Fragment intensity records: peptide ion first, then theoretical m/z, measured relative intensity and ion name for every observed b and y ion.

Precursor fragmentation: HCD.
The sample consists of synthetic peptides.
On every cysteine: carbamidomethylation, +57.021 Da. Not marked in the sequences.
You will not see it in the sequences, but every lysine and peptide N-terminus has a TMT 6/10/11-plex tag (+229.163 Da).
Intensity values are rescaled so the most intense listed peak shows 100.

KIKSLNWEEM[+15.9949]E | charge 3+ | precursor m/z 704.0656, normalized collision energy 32
148.060 22 y1+
294.218 7 b1++
295.096 44 y2+
350.760 4 b2++
424.138 5 y3+
529.389 13 b3++
572.905 16 b4++
587.428 9 b1+
629.447 25 b5++
686.468 100 b6++
700.512 4 b2+
779.508 40 b7++
844.029 93 b8++
908.550 65 b9++
982.068 4 b10++

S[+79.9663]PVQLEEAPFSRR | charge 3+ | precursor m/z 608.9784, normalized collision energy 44
166.114 2 y2++
175.119 100 y1+
331.220 5 y2+
331.690 38 y5++
367.209 31 y6++
397.169 43 b1+
418.252 5 y3+
431.730 6 y7++
552.793 5 y9++
593.290 31 b3+
616.823 3 y10++
662.373 16 y5+
714.883 8 y12++
721.348 22 b4+
834.432 4 b5+
862.453 4 y7+
991.496 2 y8+

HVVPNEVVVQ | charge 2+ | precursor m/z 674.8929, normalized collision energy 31
147.076 10 y1+
246.145 10 y2+
367.229 2 b1+
388.734 5 b5++
453.256 100 b6++
466.298 8 b2+
502.790 64 b7++
552.324 16 b8++
565.366 51 b3+
776.462 1 b5+
905.504 9 b6+
1004.573 10 b7+
1103.641 7 b8+
1202.709 1 b9+

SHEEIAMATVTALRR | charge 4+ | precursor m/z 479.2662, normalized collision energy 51
175.119 79 y1+
227.634 41 b2++
258.174 2 y4++
292.156 35 b3++
308.698 3 y5++
317.202 73 b1+
331.220 2 y2+
356.677 37 b4++
358.232 3 y6++
408.756 4 y7++
413.219 7 b5++
444.275 5 y8++
448.737 3 b6++
454.261 100 b2+
509.795 2 y9++
515.341 3 y4+
545.313 3 y10++
583.304 24 b3+
616.389 8 y5+
712.346 17 b4+
715.457 2 y6+
816.505 2 y7+
896.468 2 b6+

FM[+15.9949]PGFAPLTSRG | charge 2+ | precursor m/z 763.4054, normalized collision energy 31
232.140 2 y2+
319.172 7 y3+
377.239 81 b1+
420.220 4 y4+
501.772 2 y10++
524.274 66 b2+
575.290 5 y11++
630.357 28 y6+
678.348 4 b4+
701.394 19 y7+
725.889 29 b11++
825.417 14 b5+
848.462 5 y8+
896.454 40 b6+
905.484 6 y9+
1002.537 100 y10+
1106.591 7 b8+
1149.572 14 y11+
1207.638 4 b9+

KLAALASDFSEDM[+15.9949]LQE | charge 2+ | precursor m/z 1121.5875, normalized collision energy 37
148.060 1 y1+
276.119 8 y2+
587.428 29 b1+
614.887 100 b8++
688.421 19 b9++
700.512 15 b2+
731.937 15 b10++
771.549 19 b3+
796.458 8 b11++
842.586 24 b4+
853.972 66 b12++
927.490 3 b13++
955.670 19 b5+
1026.708 13 b6+
1113.740 4 b7+
1228.767 20 b8+
1375.835 4 b9+
1462.867 2 b10+
1591.910 1 b11+
1706.937 2 b12+

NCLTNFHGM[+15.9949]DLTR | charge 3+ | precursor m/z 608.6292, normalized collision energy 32
175.119 7 y1+
276.167 1 y2+
344.213 2 b1+
389.251 11 y3+
423.200 11 y7++
496.735 3 y8++
504.244 10 b2+
553.756 2 y9++
558.777 8 b7++
587.287 100 b8++
617.328 9 b3+
651.313 2 y5+
660.805 1 b9++
708.334 21 y6+
774.860 1 b11++
832.418 28 b5+
845.393 9 y7+
979.487 22 b6+
992.462 2 y8+
1106.505 1 y9+

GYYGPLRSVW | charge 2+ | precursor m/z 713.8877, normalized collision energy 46
205.097 9 y1+
287.192 28 b1+
304.166 2 y2+
450.255 45 b2+
518.792 7 b7++
547.299 2 y4+
562.309 1 b8++
613.318 32 b3+
670.340 100 b4+
757.436 3 y6+
767.393 5 b5+
814.457 5 y7+
880.477 10 b6+
977.520 3 y8+
1036.578 2 b7+
1140.584 1 y9+

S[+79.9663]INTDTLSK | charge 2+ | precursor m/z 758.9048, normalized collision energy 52
376.276 100 y1+
397.169 24 b1+
463.308 72 y2+
576.392 17 y3+
677.440 21 y4+

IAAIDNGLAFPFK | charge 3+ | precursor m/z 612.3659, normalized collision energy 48
310.702 8 y3++
343.254 37 b1+
376.276 69 y1+
414.291 51 b2+
485.328 100 b3+
523.344 57 y2+
598.413 42 b4+
620.397 58 y3+
713.440 63 b5+
767.465 7 y4+
827.482 22 b6+
838.502 3 y5+
884.504 52 b7+
997.588 3 b8+

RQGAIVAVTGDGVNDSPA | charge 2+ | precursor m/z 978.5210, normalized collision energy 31
187.108 87 y2+
274.140 13 y3+
386.271 6 b1+
503.210 2 y5+
514.330 2 b2+
563.351 7 b9++
571.351 1 b3+
591.861 3 b10++
642.388 4 b4+
649.375 84 b11++
677.886 24 b12++
727.420 14 b13++
755.473 8 b5+
784.441 15 b14++
831.348 2 y9+
841.955 100 b15++
854.541 13 b6+
885.471 36 b16++
925.578 10 b7+
932.396 3 y10+
933.997 3 b17++
1024.646 14 b8+
1125.694 6 b9+
1182.716 3 b10+
1297.743 13 b11+
1354.764 3 b12+
1453.832 4 b13+
1567.875 2 b14+
1682.902 3 b15+
1769.934 2 b16+

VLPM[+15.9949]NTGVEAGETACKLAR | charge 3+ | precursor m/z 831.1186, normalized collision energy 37
175.119 27 y1+
246.156 5 y2+
329.239 87 b1+
359.240 5 y3+
438.768 15 y5++
442.323 100 b2+
474.287 5 y6++
524.810 22 y7++
589.332 5 y8++
617.842 6 y9++
653.361 29 y10++
686.411 9 b4+
717.882 10 y11++
767.416 6 y12++
795.927 15 y13++
800.454 5 b5+
846.451 7 y14++
876.529 5 y5+
901.501 3 b6+
903.472 14 y15++
947.566 9 y6+
958.523 8 b7+
1025.517 13 y17++
1048.614 10 y7+
1234.677 15 y9+
1305.715 12 y10+
1434.757 8 y11+

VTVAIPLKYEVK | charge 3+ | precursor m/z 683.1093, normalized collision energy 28
329.239 39 b1+
376.276 34 y1+
430.286 21 b2+
475.344 18 y2+
529.355 24 b3+
562.858 15 y5++
600.392 56 b4+
604.387 15 y3+
619.400 2 y6++
640.939 27 b8++
667.926 100 y7++
713.476 48 b5+
722.471 10 b9++
724.468 14 y8++
759.987 21 y9++
767.450 29 y4+
786.992 19 b10++
809.521 13 y10++
836.526 6 b11++
860.045 48 y11++
923.613 6 b7+
1124.708 5 y5+
1237.792 4 y6+
1334.845 36 y7+
1518.966 2 y9+